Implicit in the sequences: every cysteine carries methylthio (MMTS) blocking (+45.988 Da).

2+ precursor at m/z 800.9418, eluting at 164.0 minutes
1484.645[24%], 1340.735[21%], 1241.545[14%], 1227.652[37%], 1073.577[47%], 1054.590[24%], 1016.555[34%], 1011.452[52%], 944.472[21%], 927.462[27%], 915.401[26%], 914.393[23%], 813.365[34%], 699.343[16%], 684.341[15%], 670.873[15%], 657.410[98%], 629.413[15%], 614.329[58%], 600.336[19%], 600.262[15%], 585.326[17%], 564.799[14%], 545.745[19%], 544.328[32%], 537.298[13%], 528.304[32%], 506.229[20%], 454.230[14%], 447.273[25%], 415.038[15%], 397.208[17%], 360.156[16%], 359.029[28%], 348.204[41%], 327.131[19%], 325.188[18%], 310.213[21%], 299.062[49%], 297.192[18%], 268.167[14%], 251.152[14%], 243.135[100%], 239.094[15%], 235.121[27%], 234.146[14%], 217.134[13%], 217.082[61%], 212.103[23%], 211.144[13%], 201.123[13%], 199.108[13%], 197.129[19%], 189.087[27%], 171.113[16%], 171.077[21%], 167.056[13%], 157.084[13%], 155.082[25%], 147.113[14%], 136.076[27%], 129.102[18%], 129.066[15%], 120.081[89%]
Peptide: IPHPLVPFDGPGLEL
Confidence: 98%
Modified residues: none
Calculated mass: 1599.8661 Da
Error: +1.9 ppm
Matched intensity: 50%
Bond coverage: 7 of 14
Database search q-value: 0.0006
Organism: Homo sapiens
Precursor neutral mass: 1599.869 Da
Specificity: one end was not made by the enzyme
Order not fixed by the main ion series: I1-P2, P4-V6, P7-D9, P11-G12, E14-L15
Marked peaks: {"immonium F": 120.081, "b2": 211.144, "int(GPG)": 212.103, "y2-18": 243.135, "int(PGL)": 268.167, "int(PLV)": 310.213, "int(GPGL)": 325.188, "int(DGPG)": 327.131, "b3": 348.204, "int(PFD)": 360.156, "int(PGLE)": 397.208, "int(HPLV)": 447.273, "y5": 528.304, "b10^2+": 537.298, "int(PHPLV)": 544.328, "y6": 585.326, "b12^2+": 614.329, "a6": 629.413, "b6": 657.410, "b13^2+": 670.873, "y9": 944.472, "b9": 1016.555, "b10": 1073.577, "b12": 1227.652, "b13": 1340.735}

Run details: organism=Homo sapiens. Conditions of this sample: strain: HEK293T; material: cells (anti-FLAG immunoprecipitate); time: 48 h after transfection. Digestion protease: trypsin. The measurements used Q Exactive as the mass spectrometer and HCD for fragmentation.